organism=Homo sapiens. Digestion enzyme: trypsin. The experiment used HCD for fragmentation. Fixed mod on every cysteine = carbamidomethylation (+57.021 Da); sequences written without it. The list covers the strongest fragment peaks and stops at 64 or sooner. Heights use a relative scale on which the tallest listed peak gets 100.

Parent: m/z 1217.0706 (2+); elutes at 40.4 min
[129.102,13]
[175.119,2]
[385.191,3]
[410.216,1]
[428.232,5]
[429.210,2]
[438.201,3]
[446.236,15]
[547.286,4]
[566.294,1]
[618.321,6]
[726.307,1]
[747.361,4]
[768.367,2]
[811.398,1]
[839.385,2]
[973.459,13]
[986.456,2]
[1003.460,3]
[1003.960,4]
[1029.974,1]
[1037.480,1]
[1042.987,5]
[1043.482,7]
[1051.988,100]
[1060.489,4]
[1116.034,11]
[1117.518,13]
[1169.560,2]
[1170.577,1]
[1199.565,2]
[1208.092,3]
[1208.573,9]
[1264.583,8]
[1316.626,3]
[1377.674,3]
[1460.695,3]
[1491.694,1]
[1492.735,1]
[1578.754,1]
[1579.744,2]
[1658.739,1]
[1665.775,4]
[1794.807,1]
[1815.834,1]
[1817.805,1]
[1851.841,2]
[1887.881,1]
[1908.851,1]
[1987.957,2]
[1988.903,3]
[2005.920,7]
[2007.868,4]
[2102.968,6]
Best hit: AMKPPGGESSNLFGSPEEATPSSR
Probability correct: 99%
Alternatives: none found
Calculated mass: 2432.1278 Da
Mass error: -0.5 ppm
Intensity explained: 86%
Backbone bonds with an ion: 20 of 23
Protein: Jupiter microtubule associated homolog 2 (JPT2, Q9H910)
Position in protein: 16-39
Protein's organism: Homo sapiens
Precursor neutral mass: 2432.127 Da
Order not shown by the fragments: A1-M2, P16-E17
Assigned peaks: y21(2+) (1051.988), y4 (446.236), y11 (1117.518), y9 (973.459), y22(2+) (1116.034), p-NH3(2+) (1208.573), y12 (1264.583), y10-NH3 (1043.482), y20 (2005.920), y6 (618.321), y21 (2102.968), b4 (428.232), b21(2+) (1042.987), y20(2+)+i (1003.960), y7 (747.361), y16 (1665.775), y5 (547.286), y10 (1060.489), y20-NH3 (1988.903), b13 (1316.626), y20(2+) (1003.460), y13 (1377.674), b15 (1460.695), PPGGE internal (438.201), y1 (175.119), b8 (768.367), b12 (1169.560), y18 (1851.841), y4-NH3 (429.210), y15+i (1579.744), y19 (1908.851), y15 (1578.754), y17 (1794.807), b4-H2O (410.216), y14 (1491.694), b18 (1815.834)